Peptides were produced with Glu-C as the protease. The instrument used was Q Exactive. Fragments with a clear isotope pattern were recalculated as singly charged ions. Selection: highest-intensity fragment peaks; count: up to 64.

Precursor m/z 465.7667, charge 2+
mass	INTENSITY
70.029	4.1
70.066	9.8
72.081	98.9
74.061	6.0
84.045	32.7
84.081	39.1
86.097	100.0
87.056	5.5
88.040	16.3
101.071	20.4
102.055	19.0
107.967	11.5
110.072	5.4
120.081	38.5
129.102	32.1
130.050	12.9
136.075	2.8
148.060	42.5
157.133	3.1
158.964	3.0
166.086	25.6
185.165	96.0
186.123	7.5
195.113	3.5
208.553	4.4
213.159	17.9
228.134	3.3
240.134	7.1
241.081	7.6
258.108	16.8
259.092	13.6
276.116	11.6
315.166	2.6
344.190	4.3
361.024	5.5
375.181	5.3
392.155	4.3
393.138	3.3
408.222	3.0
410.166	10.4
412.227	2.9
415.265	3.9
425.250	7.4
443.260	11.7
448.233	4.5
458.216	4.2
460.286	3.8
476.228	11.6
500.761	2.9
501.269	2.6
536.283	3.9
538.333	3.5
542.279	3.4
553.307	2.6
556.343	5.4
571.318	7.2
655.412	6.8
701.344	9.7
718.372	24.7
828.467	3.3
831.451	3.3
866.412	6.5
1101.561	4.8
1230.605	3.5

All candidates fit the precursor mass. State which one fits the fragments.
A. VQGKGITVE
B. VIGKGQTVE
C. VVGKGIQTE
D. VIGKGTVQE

D: VIGKGTVQE. Number of matched b and y ions: 3 for A, 5 for B, 2 for C and 9 for D.

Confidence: 0.85
Other candidates: VLQSKVQE (confidence 0.15)
Annotated peaks under the best match: 148.060: y1, 276.116: y2, 375.181: y3, 476.228: y4, 718.372: y7, 831.451: y8, 213.159: b2, 556.343: b6, 655.412: b7, 130.050: y1-H2O, 258.108: y2-H2O, 259.092: y2-NH3, 458.216: y4-H2O, 701.344: y7-NH3, 538.333: b6-H2O, 185.165: a2, 186.123: int(GK), 228.134: int(VQ), 344.190: int(GKGT), 72.081: immonium V, 74.061: immonium T, 84.045: immonium E-H2O, 84.081: immonium K-NH3, 86.097: immonium L/I, 101.071: immonium Q, 102.055: immonium E